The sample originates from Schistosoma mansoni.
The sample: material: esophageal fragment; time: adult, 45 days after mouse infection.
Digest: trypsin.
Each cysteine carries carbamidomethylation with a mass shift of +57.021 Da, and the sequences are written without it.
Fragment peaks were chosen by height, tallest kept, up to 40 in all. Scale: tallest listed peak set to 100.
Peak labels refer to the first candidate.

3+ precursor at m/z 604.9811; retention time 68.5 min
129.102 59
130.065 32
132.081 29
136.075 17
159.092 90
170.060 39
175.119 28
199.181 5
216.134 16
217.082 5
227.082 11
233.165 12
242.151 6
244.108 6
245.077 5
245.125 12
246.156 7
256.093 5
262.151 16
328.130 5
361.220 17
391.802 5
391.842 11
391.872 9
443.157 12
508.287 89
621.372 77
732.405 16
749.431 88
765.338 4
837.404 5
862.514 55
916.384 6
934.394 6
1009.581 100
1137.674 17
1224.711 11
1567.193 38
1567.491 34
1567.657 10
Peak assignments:
175.119: y1 +R
262.151: y2 +S
361.220: y3 +V
508.287: y4 +F
621.372: y5 +I
749.431: y6 +Q
862.514: y7 +I
1009.581: y8 +F
1137.674: y9 +K
1224.711: y10 +S
244.108: b2 +WG
245.125: y2-NH3
732.405: y6-NH3
934.394: b8-NH3
216.134: internal-SK
217.082: internal-TD
242.151: internal-IQ
245.077: internal-DE
159.092: W immonium
Candidate: WGTDESKFIQIFVSR [99%]
Error: +0.5 ppm; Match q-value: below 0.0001